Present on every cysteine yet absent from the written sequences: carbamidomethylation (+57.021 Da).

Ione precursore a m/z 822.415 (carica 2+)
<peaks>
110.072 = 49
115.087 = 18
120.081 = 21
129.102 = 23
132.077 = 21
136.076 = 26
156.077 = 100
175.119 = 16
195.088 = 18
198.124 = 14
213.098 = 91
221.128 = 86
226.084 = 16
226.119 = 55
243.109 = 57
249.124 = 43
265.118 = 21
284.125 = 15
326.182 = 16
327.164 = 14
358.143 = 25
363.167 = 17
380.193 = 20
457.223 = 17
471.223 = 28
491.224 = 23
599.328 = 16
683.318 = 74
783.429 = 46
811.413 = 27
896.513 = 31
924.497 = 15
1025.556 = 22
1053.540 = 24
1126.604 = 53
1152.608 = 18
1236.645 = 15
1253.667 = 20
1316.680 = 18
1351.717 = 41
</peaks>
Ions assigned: y1 +R 175.119; y7 783.429; y8 +L 896.513; y9 +E 1025.556; y10 +T 1126.604; y12 +PQ 1351.717; y11-H2O 1236.645; a2 265.118; PQT internal 327.164; imm H 110.072; imm Y 136.076
Candidates:
1. YEPQTELGVAHMLR [90%]
Calculated mass: 1642.8137 Da | Intensity explained: 26% | Backbone bonds with an ion: 6 of 13 | Measured neutral mass: 1642.815 Da | Stretches of unproven order: Y1-E2, P3-Q4, G8-L13

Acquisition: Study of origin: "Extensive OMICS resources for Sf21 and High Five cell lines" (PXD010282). Species in the dataset: Spodoptera frugiperda and Trichoplusia ni. Experimental condition: strain: Sf21; material: cells; extract: tryptic peptides, high pH reversed-phase prefractionated; method: MaxQuant Andromeda peak list, HCD FTMS. The proteins were cleaved with trypsin. These are deconvoluted peaks, so an ion of higher charge, the precursor included, can appear at its 1+ m/z.